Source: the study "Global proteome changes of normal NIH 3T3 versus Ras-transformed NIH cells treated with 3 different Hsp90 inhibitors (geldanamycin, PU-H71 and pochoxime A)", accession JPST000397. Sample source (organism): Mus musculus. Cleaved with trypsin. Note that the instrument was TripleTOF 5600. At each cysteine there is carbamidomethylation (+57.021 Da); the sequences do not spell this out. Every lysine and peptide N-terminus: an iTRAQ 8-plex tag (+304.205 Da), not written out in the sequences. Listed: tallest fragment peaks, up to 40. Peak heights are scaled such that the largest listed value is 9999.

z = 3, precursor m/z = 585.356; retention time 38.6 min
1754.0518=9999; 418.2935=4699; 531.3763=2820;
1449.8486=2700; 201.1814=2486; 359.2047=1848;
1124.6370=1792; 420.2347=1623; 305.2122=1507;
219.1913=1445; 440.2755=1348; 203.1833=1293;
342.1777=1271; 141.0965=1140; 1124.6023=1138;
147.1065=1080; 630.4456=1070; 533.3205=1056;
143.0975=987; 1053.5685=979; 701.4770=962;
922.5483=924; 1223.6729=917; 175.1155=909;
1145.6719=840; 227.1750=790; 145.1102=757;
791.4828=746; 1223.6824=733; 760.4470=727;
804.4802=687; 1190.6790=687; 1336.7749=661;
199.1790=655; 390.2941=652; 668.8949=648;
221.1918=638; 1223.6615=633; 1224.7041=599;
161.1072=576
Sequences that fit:
  LIVAMMKPSR (firm)
Modified residues: only the fixed ones
Formula: C64[13C]14H140N20[15N]2O18S2
Backbone bonds with an ion: 7 of 9
Peak assignments: [(1754.05, "prec"), (418.29, "b1"), (531.38, "b2"), (359.20, "y3"), (1124.64, "y7"), (305.21, "tag ion"), (342.18, "y3-17"), (630.45, "b3"), (1053.57, "y6"), (701.48, "b4"), (922.55, "y5"), (175.12, "y1"), (1223.68, "y8"), (1336.77, "y9"), (390.29, "a1"), (668.89, "y9^2")]